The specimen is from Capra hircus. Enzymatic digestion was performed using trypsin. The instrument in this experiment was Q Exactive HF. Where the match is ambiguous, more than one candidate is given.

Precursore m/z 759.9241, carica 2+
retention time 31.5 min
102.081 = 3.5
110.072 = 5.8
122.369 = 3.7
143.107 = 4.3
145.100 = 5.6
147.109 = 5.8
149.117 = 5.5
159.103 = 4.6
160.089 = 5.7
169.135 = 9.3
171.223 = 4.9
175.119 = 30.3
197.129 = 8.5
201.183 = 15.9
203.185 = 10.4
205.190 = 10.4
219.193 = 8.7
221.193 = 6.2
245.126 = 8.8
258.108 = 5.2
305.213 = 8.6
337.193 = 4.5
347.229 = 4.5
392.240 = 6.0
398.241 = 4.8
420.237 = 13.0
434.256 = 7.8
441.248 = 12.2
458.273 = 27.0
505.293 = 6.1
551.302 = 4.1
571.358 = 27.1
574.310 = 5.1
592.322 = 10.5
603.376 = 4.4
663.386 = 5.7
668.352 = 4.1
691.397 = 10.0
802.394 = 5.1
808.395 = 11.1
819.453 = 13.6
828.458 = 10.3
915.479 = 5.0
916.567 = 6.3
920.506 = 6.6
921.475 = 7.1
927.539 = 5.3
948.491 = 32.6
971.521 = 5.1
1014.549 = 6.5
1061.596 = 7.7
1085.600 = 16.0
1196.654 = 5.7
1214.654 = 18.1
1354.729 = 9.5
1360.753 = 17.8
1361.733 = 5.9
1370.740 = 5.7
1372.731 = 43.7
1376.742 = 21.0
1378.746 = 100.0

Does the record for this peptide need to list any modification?
Yes, modified as follows: an iTRAQ 8-plex tag on the N-terminus.

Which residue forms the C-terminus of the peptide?
Arginine [R].

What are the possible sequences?
* (+304.21)-EASVQEIPVSR (confident, 99%)

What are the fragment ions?
y(1) (175.119); y(2)-NH3 (245.126); cleaved tag (305.213); b(1) (434.256); y(4)-NH3 (441.248); y(4) (458.273); b(2) (505.293); y(5) (571.358); b(3)-H2O (574.310); b(3) (592.322); b(4) (691.397); b(5) (819.453); y(7) (828.458); a(6) (920.506); y(8) (927.539); b(6) (948.491); y(9) (1014.549); b(7) (1061.596); y(10) (1085.600)

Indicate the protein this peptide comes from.
Plasminogen (PLG, A0A452E7A0), residues 652 to 662.

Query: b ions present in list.
b1, b2, b3, b4, b5, b6 and b7.